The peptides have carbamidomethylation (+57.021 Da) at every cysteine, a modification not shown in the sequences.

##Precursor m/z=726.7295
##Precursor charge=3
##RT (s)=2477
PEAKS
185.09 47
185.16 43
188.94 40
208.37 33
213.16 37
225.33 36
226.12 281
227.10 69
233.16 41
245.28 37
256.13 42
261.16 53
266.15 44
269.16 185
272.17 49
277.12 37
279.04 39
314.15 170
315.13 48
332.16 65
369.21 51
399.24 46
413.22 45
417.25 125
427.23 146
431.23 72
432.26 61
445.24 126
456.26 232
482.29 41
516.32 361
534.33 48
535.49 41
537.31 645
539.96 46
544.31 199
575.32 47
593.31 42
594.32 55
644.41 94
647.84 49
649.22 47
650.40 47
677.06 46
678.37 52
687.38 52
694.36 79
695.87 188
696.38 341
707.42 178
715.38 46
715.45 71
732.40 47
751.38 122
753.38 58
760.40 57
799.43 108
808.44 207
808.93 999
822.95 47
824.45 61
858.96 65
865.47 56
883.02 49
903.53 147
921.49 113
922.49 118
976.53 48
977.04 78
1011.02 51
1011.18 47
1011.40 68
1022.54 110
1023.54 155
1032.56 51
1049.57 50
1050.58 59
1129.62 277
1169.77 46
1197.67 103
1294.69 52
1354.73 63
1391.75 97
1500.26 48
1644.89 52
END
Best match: LVAQDPSIPQPESTAVISGIR - 90%
Mods: none
Chemical formula: C95H160N26O32
Theoretical neutral mass: 2177.1692 Da
Cleavages seen: 8 of 20
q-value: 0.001
Protein match: EDC4-like protein pdc1 beta-propeller domain-containing protein (CTHT_0007720, G0RYS4)
Species: Chaetomium thermophilum
What each peak is: 1129.62 [y11], 903.53 [y9], 644.41 [y6], 715.45 [y7], 1354.73 [y13], 824.45 [b8], 432.26 [y4], 1032.56 [y10], 1049.57 [b10], 185.16 [a2], 213.16 [b2]

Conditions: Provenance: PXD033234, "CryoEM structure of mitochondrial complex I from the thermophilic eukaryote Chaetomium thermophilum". Species sampled: Thermochaetoides thermophila. Mitochondrial complex I was purified from the thermophilic fungus Chaetomium thermophilum for a cryo-EM structure study. A single proteomic run checks the protein composition of the purified complex. Sample conditions: material: purified mitochondrial complex I. The digest was prepared with trypsin. Fragment spectra were generated by HCD and measured on Orbitrap Fusion Lumos.